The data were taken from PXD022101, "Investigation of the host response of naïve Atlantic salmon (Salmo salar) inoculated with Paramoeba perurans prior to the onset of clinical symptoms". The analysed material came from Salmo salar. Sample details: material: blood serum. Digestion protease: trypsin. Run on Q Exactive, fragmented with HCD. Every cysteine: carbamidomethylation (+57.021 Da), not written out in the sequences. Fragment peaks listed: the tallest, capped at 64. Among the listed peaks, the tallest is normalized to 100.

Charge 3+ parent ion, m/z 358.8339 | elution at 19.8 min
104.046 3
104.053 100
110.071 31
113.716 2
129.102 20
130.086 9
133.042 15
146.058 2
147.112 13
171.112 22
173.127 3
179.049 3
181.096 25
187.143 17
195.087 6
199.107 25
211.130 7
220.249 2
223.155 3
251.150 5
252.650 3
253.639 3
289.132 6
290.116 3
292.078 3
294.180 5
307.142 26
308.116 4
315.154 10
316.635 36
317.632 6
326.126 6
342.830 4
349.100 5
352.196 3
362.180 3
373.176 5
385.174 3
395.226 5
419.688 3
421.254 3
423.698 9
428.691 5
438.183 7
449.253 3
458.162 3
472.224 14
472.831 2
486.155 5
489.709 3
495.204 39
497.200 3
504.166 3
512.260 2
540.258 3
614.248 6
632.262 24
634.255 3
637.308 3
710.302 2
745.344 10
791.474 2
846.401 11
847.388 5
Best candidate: MPTIHGMCK
P(correct): 0.99
PTMs: only the fixed ones | Molecular formula: C44H75N13O12S3 | Precursor mass error: -2.0 ppm | Explained intensity: 78% | Bonds covered: 8 of 8
Peak assignments:
ion	m/z
imm(M)	104.053
imm(H)	110.071
y1-H2O	129.102
y1-NH3	130.086
imm(C(cam))	133.042
y1	147.112
internal PT-CO	171.112
internal PT-H2O	181.096
internal HG	195.087
internal PT	199.107
internal IH-CO	223.155
internal IH	251.150
y2-H2O	289.132
y2-NH3	290.116
internal MC	292.078
y2	307.142
y8³⁺	315.154
y5²⁺	316.635
internal HGM	326.126
internal GMC	349.100
internal TIH	352.196
y6²⁺	373.176
y7²⁺	423.698
y3	438.183
y8²⁺	472.224
internal HGMC	486.155
y4	495.204
y5	632.262
b6	637.308
y6	745.344